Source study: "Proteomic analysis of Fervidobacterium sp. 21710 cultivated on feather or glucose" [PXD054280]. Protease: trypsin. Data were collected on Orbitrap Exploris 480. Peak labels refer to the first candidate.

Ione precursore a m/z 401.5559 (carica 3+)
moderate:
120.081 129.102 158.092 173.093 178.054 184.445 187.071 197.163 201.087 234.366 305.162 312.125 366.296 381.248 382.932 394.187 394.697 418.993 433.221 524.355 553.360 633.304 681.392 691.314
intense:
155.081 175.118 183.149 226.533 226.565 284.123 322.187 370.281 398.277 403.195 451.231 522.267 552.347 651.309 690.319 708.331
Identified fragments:
175.118  y1
322.187  y2
451.231  y3
522.267  y4
651.309  y5
708.331  y6
403.195  y7^2+
398.277  b4
552.347  b6
681.392  b7
158.092  y1-17
305.162  y2-17
433.221  y3-18
633.304  y5-18
690.319  y6-18
394.187  y7-18^2+
381.248  b4-17
370.281  a4
524.355  a6
155.081  PG internal
173.093  EA-28 internal
187.071  GE internal
201.087  EA internal
284.123  PGE internal
120.081  imm. F
Sequences that fit:
#1 KLGVPGEAEFR - almost certain
Modified residues: none; Chemical formula: C54H87N15O16; Calculated monoisotopic mass: 1201.6455 Da; Backbone bonds with an ion: 7 of 10